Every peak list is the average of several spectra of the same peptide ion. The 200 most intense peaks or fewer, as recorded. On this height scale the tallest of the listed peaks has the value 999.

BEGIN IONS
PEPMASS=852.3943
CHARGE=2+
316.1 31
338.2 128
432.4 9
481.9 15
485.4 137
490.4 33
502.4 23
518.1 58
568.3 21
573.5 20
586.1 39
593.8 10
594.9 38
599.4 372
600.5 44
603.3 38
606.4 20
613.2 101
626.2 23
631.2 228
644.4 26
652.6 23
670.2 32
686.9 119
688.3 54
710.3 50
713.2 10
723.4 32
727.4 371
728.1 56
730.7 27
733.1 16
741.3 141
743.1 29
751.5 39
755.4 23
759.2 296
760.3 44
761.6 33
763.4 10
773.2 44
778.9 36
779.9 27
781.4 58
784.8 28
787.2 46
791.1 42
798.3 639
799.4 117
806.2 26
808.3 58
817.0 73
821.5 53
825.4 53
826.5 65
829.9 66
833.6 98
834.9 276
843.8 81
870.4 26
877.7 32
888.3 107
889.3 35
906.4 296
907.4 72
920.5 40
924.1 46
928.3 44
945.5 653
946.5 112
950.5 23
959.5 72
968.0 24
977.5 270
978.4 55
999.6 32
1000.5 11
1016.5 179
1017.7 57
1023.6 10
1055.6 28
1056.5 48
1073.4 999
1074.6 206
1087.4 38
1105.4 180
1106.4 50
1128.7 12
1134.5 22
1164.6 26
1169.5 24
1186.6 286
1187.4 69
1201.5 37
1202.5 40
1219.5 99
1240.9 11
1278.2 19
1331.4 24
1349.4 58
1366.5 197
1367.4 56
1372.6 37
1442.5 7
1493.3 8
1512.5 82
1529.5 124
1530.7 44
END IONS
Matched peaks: 338.2 y2+, 485.4 y3+, 599.4 y4+, 727.4 y5+, 798.3 y6+, 945.5 y7+, 1016.5 y8+, 1073.4 y9+, 1186.6 y10+, 1372.6 y11+, 686.9 y11++, 518.1 b4+, 631.2 b5+, 688.3 b6+, 759.2 b7+, 906.4 b8+, 977.5 b9+, 1105.4 b10+, 1219.5 b11+, 1366.5 b12+, 1529.5 b13+, 710.3 y5-NH3+, 781.4 y6-NH3+, 1056.5 y9-NH3+, 1169.5 y10-NH3+, 613.2 b5-H2O+, 670.2 b6-H2O+, 741.3 b7-H2O+, 888.3 b8-H2O+, 959.5 b9-H2O+, 1087.4 b10-H2O+, 1201.5 b11-H2O+, 1202.5 b11-NH3+, 1512.5 b13-NH3+, 603.3 a5+, 600.5 y4+ iso1, 760.3 b7+ iso1, 799.4 y6+ iso1, 889.3 b8-H2O+ iso1, 907.4 b8+ iso1, 946.5 y7+ iso1, 978.4 b9+ iso1, 1074.6 y9+ iso1, 1106.4 b10+ iso1, 1187.4 y10+ iso1, 1367.4 b12+ iso1, 1530.7 b13+ iso1
Assignment: DSEWLGAFAQNFYR (0.99)
Modified residues: none; Chemical formula: C79H106N20O23; Monoisotopic mass: 1702.7740 Da; Matched intensity: 77%; Backbone bonds with an ion: 11 of 13

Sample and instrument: Source species: Schizosaccharomyces pombe. Precursors were fragmented using CID. Fragments were measured at unit resolution, so match them within 0.5 m/z.